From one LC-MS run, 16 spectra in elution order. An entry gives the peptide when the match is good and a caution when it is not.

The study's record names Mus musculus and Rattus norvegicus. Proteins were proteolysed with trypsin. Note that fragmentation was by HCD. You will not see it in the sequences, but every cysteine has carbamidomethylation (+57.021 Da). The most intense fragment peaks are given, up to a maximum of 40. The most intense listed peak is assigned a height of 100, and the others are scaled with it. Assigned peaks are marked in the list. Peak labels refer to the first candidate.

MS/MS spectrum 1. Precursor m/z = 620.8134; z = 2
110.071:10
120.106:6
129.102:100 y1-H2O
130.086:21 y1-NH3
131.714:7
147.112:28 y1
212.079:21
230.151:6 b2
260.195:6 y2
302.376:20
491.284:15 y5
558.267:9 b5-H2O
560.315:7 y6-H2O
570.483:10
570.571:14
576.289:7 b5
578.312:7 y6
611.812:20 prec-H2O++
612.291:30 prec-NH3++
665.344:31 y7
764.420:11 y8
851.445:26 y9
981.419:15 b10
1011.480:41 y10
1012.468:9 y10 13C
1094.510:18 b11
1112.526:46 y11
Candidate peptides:
* KTCSVSSSGSIK [99%]
Theoretical neutral mass: 1239.6129 Da | Explained intensity: 84%

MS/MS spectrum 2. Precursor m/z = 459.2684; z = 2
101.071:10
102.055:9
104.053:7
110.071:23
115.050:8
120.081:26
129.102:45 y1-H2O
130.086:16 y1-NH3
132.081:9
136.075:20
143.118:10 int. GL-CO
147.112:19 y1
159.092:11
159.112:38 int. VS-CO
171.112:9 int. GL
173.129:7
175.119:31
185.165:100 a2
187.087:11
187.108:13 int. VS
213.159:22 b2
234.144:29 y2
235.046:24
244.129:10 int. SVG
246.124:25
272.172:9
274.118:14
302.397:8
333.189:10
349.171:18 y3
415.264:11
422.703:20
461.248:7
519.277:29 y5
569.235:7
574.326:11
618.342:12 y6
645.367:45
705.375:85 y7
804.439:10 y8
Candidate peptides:
* LVSVGLDSK [99%]
Theoretical neutral mass: 916.5229 Da | Explained intensity: 56%

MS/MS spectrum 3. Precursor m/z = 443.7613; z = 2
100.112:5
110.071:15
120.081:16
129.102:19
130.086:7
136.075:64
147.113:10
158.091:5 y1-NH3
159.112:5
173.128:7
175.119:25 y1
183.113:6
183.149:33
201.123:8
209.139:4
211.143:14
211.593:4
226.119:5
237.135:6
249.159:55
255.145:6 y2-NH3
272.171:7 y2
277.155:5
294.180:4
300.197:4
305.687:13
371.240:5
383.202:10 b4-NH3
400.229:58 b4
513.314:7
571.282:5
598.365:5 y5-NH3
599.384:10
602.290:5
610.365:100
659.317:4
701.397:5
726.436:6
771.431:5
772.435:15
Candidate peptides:
* EAAKSKPR [80%]
* something unlisted [20%]

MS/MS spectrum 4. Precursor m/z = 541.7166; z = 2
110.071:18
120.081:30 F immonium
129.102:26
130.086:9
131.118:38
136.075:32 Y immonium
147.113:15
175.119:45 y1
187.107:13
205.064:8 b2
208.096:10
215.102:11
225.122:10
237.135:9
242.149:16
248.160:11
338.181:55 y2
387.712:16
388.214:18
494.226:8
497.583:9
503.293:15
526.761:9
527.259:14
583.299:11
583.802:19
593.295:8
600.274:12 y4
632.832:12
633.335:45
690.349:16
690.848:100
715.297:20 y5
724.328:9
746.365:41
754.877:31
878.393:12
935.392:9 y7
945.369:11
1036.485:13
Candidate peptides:
* M[Oxidation]GYDFDYR [99%]
Theoretical neutral mass: 1081.4175 Da | Explained intensity: 26%

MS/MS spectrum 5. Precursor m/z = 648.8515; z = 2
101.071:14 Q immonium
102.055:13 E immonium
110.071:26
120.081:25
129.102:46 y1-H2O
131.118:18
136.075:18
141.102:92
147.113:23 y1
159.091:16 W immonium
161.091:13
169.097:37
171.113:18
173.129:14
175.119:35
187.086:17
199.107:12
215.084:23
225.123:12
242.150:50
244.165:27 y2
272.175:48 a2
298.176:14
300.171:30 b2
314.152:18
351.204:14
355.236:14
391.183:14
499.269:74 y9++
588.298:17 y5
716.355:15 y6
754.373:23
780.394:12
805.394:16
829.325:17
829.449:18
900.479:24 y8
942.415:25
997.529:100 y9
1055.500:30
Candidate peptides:
* IWPALQSQEPK [99%]
Theoretical neutral mass: 1295.6874 Da | Explained intensity: 42%

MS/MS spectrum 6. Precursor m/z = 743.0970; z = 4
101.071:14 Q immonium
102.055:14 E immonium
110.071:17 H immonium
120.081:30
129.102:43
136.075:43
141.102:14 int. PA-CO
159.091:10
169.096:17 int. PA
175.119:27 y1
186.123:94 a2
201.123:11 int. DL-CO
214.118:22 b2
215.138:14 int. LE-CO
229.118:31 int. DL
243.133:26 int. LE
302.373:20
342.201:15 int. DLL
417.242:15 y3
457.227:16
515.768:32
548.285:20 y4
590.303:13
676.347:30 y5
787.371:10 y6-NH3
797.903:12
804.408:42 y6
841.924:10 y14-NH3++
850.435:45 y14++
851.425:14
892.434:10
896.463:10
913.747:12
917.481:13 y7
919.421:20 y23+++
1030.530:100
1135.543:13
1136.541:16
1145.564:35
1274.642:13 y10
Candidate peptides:
* NVCDEHVASEEPAEKEDLLQQMLER [90%]
Theoretical neutral mass: 2968.3543 Da | Explained intensity: 56%

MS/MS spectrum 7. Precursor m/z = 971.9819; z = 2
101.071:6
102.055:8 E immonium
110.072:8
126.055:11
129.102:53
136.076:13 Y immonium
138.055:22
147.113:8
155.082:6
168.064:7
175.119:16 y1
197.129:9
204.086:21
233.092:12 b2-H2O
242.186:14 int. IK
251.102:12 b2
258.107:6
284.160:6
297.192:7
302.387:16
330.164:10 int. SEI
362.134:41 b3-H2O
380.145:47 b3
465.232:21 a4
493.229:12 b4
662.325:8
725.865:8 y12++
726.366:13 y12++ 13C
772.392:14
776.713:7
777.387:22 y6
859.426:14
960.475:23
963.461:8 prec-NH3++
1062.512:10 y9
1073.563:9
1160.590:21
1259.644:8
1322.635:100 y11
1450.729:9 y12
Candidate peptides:
* YSEIKPYGLDWSELSR [90%]
Theoretical neutral mass: 1941.9472 Da | Explained intensity: 57%

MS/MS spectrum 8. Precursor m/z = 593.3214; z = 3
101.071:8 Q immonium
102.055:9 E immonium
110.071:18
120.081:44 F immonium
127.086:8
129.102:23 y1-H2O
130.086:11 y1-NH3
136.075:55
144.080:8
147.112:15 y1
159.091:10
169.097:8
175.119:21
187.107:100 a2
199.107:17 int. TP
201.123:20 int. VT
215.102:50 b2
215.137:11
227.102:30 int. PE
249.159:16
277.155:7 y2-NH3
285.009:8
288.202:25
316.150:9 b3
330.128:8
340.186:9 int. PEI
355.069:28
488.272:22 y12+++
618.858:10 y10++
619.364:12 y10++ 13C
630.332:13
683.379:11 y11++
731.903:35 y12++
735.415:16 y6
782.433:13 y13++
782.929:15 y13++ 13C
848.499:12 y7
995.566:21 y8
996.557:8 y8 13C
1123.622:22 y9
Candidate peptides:
* DVTPEIQFLSRPTFK [99%]
Theoretical neutral mass: 1776.9410 Da | Explained intensity: 70%

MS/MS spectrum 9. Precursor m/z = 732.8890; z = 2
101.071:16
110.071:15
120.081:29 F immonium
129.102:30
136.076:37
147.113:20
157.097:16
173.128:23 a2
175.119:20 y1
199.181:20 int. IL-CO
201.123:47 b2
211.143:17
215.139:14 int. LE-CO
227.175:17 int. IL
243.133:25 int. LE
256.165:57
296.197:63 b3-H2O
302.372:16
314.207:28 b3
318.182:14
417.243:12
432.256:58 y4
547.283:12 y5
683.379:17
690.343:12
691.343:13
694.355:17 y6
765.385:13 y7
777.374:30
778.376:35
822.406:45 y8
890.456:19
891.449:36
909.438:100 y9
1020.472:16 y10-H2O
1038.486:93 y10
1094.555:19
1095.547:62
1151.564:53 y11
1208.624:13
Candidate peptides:
* ISILESGAFDGLSR [99%]
Theoretical neutral mass: 1463.7620 Da | Explained intensity: 58%

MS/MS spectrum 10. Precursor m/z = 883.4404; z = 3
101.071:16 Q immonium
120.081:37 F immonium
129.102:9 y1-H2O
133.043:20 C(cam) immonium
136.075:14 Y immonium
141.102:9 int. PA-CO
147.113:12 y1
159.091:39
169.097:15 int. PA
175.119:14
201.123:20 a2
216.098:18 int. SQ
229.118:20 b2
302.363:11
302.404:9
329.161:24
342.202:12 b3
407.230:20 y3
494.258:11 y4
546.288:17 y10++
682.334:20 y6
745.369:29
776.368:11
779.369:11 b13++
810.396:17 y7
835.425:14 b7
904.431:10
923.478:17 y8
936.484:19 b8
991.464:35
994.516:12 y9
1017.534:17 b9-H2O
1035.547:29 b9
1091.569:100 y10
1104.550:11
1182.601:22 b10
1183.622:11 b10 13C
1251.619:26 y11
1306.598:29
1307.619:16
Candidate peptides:
* DLLLDHQTVFSQCPALQTSSPYK [99%]
Theoretical neutral mass: 2647.2952 Da | Explained intensity: 70%

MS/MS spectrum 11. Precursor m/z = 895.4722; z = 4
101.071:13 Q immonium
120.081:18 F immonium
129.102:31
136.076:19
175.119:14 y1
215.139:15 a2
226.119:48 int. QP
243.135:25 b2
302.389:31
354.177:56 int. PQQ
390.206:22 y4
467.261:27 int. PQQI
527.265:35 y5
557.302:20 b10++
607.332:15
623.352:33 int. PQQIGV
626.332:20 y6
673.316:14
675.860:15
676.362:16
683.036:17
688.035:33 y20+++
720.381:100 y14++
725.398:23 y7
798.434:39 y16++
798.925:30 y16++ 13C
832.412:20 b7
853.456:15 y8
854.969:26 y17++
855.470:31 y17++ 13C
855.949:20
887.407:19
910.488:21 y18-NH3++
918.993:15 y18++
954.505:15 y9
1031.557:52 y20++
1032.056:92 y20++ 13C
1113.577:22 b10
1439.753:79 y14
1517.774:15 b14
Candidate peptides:
* LEGEFKQPIAVSSMPQQIGVPTSSLTQVVHSAGR [90%]
Theoretical neutral mass: 3577.8563 Da | Explained intensity: 83%

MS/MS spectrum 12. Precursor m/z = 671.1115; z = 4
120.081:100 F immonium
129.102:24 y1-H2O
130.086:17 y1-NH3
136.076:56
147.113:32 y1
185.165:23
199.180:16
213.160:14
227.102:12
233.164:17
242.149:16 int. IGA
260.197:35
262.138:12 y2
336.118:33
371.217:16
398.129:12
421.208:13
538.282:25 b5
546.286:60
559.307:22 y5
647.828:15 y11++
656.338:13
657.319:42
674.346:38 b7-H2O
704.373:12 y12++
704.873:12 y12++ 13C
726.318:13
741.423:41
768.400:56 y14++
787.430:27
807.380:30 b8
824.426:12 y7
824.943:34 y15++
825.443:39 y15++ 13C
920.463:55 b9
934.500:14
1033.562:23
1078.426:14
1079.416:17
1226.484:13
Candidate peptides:
* VVAHMPGDIIIGALFSVHHQPTVDK [90%]
Theoretical neutral mass: 2680.4159 Da | Explained intensity: 51%

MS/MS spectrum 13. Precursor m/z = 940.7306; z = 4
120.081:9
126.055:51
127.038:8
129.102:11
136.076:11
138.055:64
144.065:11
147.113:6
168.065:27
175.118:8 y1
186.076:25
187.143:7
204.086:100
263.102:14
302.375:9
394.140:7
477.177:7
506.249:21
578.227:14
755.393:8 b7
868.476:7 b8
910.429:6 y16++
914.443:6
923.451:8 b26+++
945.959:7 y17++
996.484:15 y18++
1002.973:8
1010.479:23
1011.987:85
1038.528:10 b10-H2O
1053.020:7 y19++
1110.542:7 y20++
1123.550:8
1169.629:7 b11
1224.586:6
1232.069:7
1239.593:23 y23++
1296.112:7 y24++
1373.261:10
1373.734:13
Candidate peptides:
* KVDQNGIISTLLGSNDLTAVRPLSCDSSMDVAQVR [90%]
Theoretical neutral mass: 3758.8931 Da | Explained intensity: 17%

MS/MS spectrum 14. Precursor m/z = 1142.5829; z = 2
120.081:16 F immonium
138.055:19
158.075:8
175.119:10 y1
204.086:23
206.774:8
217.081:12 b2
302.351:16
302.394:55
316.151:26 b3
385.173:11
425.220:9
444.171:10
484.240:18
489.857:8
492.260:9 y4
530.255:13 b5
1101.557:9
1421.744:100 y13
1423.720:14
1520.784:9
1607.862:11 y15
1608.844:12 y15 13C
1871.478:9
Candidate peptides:
* SEVVDFSVPFVETGISVMVSR [90%]
Theoretical neutral mass: 2283.1457 Da | Explained intensity: 48%

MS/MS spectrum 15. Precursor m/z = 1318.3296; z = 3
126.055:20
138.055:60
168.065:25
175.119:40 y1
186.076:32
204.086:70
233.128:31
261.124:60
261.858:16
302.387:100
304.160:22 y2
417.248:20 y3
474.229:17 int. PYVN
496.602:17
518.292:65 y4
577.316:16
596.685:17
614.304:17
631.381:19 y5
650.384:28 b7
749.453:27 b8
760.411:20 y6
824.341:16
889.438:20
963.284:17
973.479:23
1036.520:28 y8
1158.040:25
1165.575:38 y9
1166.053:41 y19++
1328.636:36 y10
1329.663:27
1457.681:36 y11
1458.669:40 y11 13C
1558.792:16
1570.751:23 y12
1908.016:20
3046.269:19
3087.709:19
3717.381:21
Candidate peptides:
* ASPAPIIVNTDTLDTIPYVNGTEIEYEFEEITLER [90%]
Theoretical neutral mass: 3951.9517 Da | Explained intensity: 42%

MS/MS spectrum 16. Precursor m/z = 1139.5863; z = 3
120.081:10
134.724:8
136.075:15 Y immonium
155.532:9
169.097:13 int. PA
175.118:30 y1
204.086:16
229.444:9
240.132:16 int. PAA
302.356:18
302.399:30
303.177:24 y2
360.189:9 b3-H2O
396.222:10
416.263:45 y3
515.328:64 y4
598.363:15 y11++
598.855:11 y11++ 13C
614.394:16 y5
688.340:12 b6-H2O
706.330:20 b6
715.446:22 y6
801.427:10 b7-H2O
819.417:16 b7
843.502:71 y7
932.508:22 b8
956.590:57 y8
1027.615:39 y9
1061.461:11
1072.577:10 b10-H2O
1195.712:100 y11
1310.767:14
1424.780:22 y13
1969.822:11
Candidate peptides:
* YTLEQALLSASQEIEMNADNPAAIQTVVLQR [90%]
Theoretical neutral mass: 3415.7293 Da | Explained intensity: 82%